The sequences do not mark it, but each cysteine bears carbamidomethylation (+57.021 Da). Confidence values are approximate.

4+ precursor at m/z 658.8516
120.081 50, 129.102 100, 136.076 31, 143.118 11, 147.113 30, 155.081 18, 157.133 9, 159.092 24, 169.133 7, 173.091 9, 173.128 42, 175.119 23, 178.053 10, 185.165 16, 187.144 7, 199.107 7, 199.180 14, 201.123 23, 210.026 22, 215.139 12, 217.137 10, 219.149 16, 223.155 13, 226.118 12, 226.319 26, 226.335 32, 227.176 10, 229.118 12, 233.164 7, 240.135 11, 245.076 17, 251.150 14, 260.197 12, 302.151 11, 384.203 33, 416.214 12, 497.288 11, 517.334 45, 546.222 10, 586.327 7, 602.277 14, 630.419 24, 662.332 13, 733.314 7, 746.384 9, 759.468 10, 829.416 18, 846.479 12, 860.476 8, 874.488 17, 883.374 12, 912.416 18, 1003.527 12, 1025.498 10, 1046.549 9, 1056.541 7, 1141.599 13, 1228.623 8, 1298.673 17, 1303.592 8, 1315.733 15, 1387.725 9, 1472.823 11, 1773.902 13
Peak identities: 147.113 (y1); 260.197 (y2); 187.144 (y3^2); 517.334 (y5); 630.419 (y6); 759.468 (y7); 874.488 (y8); 1003.527 (y9); 384.203 (b3); 497.288 (b4); 1387.725 (b12); 129.102 (y1-18); 1228.623 (y11-17); 219.149 (a2); 120.081 (immonium F)
Top candidate: VFHILDKDKSGFIEEDELGSILK [almost certain]
Precursor mass error: -0.9 ppm | Share of listed intensity explained: 36% | Cleavages seen: 11 of 22 | Stretches of unproven order: V1-H3, L5-F12, I13-E14, G19-S20

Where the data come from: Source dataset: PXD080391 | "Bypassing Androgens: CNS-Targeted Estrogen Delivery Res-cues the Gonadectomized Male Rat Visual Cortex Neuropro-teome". Sample organism: Rattus norvegicus. Visual cortex homogenized in 8 M urea, reduced, alkylated, trypsin digested, C18 cleanup; nanoLC on PepMap Neo C18 with Orbitrap Exploris 480, positive mode, DDA (90 min gradient) and DIA (60 min, variable 8 m/z windows). The protein sample was treated with trypsin for digestion. Instrument = Orbitrap Exploris 480.